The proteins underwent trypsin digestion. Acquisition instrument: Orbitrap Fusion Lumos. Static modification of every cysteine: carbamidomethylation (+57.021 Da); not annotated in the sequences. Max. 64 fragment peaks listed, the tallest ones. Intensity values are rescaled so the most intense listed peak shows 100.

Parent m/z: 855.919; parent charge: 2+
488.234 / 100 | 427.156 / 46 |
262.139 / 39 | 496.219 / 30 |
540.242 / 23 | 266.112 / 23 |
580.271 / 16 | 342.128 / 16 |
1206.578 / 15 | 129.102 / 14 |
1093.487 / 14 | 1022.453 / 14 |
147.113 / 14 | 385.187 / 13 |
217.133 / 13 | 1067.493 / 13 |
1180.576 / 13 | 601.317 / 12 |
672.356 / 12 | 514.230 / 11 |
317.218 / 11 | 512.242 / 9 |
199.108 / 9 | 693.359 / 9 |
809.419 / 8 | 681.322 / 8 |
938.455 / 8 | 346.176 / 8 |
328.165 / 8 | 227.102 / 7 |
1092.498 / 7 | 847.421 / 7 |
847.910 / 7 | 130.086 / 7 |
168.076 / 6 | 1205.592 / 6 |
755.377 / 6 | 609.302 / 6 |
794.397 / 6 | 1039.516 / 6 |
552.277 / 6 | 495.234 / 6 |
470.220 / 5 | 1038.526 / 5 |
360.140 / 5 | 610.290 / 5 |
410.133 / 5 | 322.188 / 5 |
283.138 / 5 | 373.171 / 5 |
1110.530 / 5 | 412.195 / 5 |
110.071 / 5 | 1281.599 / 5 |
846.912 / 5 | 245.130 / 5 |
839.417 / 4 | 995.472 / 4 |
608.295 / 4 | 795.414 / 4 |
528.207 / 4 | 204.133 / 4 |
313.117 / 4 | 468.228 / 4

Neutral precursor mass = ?
1709.823 Da, the result of (m/z minus 1.00728) times 2.

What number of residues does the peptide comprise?
15 residues long.

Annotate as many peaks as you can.
147.113,y1
262.139,y2
488.234,y4
601.317,y5
672.356,y6
809.419,y7
938.455,y8
1067.493,y9
1180.576,y10
283.138,b3
1110.530,b10
129.102,y1-H2O
130.086,y1-NH3
373.171,y3-H2O
470.220,y4-H2O
168.076,b2-H2O
266.112,b3-NH3
412.195,b4-H2O
514.230,b5-NH3
755.377,b7-H2O
1022.453,b9-NH3
1092.498,b10-H2O
1093.487,b10-NH3
1205.592,b11-H2O
1206.578,b11-NH3
846.912,p-H2O++
199.108,int. PE-CO
217.133,int. PF-CO
227.102,int. PE
245.130,int. PF
322.188,int. HAL
328.165,int. PFT-H2O
342.128,int. PED
346.176,int. PFT
110.071,immonium H
847.421,p-H2O++ 13C

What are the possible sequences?
QGPFTLEEHALPEDK, 0.99

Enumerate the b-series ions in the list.
b3 and b10.

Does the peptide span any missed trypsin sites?
Count: 0.

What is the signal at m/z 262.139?
m/z 262.139 = y2; the last 2 residues (DK), charge 1+.

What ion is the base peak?
The signal at m/z 488.234 is annotated y4: the last 4 residues (PEDK), charge 1+.